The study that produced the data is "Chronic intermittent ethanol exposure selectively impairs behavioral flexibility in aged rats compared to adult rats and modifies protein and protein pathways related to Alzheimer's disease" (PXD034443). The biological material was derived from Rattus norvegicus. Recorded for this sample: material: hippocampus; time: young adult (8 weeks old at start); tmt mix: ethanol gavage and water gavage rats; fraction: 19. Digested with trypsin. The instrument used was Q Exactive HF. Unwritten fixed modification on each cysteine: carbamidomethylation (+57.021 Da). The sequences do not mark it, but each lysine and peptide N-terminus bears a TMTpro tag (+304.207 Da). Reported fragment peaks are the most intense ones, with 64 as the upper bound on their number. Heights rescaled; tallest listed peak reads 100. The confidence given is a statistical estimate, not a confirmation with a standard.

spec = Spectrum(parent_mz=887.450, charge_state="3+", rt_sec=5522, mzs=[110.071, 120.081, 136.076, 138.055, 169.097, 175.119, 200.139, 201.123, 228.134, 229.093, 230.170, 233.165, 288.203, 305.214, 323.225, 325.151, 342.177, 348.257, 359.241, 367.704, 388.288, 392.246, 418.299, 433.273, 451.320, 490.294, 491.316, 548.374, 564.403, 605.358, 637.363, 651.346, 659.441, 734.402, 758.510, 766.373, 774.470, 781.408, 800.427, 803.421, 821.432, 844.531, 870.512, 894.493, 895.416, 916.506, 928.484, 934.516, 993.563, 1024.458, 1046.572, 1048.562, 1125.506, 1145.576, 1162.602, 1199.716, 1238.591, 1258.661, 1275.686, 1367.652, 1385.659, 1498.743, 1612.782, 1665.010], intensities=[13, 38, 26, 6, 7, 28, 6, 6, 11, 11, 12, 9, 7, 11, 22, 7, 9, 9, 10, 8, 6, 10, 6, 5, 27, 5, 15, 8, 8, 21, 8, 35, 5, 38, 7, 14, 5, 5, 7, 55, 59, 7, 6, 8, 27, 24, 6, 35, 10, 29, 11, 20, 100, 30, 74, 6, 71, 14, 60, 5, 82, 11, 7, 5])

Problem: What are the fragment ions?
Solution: y1 +R (175.119), y2 +L (288.203), y3 +A (359.241), y5 +YQ[+0.9840] (651.346), y6 +D (766.373), y7 +E (895.416), y8 +E (1024.458), y9 +T (1125.506), y10 +I (1238.591), y11 +F (1385.659), y12 +L (1498.743), y13 +N (1612.782), b1 +S (392.246), b2 +V (491.316), b3 +N (605.358), b4 +E (734.402), b5 +S (821.432), b6 +L (934.516), b7 +N (1048.562), b8 +N (1162.602), b9 +L (1275.686), y11-H2O (1367.652), b5-H2O (803.421), b6-H2O (916.506), b8-NH3 (1145.576), b9-NH3 (1258.661), internal LN-CO (200.139), internal SL (201.123), internal LN (228.134), internal NN (229.093), internal LNN (342.177), immonium F (120.081), immonium Y (136.076), cleaved tag (305.214)

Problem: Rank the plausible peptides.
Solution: SVNESLNNLFITEEDYQ[+0.9840]ALR (very strong, 98%)

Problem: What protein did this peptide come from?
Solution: Clathrin heavy chain 1 (Cltc, P11442), residues 1462 to 1481.

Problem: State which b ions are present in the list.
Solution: b1, b2, b3, b4, b5, b6, b7, b8 and b9.

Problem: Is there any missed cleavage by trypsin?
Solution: There are none.